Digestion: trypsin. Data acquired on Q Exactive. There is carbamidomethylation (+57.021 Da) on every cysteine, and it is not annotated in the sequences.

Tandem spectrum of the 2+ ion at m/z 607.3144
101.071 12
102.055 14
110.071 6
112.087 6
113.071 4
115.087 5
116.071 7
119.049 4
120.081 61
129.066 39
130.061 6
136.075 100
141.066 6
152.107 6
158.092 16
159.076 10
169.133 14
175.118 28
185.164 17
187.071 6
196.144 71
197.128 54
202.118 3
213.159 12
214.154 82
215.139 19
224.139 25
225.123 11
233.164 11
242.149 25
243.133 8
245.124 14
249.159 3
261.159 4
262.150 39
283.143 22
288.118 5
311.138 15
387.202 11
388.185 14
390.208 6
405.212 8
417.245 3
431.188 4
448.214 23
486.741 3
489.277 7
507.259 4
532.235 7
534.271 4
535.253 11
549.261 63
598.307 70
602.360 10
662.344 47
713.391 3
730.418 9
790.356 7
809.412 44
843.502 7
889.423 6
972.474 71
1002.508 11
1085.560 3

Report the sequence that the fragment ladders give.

Precursor (2+) at m/z 607.3144: neutral mass 1212.614 Da.

For the y series, read from the C-terminus and start from water plus a proton (19.018):
y1 175.118: +156.100 = R
y2 262.150: +87.032 = S
y? 448.214: +186.064 = maybe W, or A + D, or E + G; order not shown
y? 549.261: +101.047 = T
y? 662.344: +113.083 = L/I
y? 809.412: +147.068 = F
y? 972.474: +163.062 = Y
y? 1085.560: +113.086 = L/I
Difference between MH+ and the last y ion: 128.06 = Q

Starting from a proton (1.007), the b series reads from the N-terminus:
b2 242.149: +241.142 = maybe L/I + Q; order not shown
b3 405.212: +163.063 = Y

The steps fix QLYFLT{186.064}SR, where a mass stands for residues that they leave open. Each L may be isoleucine.

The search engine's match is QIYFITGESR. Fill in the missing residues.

GE accounts for the 186.064 gap (calc. 186.064).
Total: 1212.614 Da calculated, 1212.614 Da from the precursor.

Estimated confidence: firm
Peak assignments:
101.07 → a1
102.06 → immonium E
112.09 → immonium R-NH3
120.08 → immonium F
136.08 → immonium Y
141.07 → int. TG-H2O
158.09 → y1-NH3
159.08 → int. TG
175.12 → y1
187.07 → int. GE
197.13 → int. IT-H2O
214.15 → a2
215.14 → int. IT
224.14 → b2-H2O
225.12 → b2-NH3
233.16 → int. FI-CO
242.15 → b2
245.12 → y2-NH3
261.16 → int. FI
262.15 → y2
283.14 → int. YF-CO
288.12 → int. TGE
311.14 → int. YF
387.20 → b3-H2O
388.19 → b3-NH3
405.21 → b3
431.19 → y4-NH3
448.21 → y4
486.74 → y8 2+
532.24 → y5-NH3
534.27 → b4-H2O
535.25 → b4-NH3
549.26 → y5
598.31 → precursor-H2O 2+
662.34 → y6
809.41 → y7
972.47 → y8
1085.56 → y9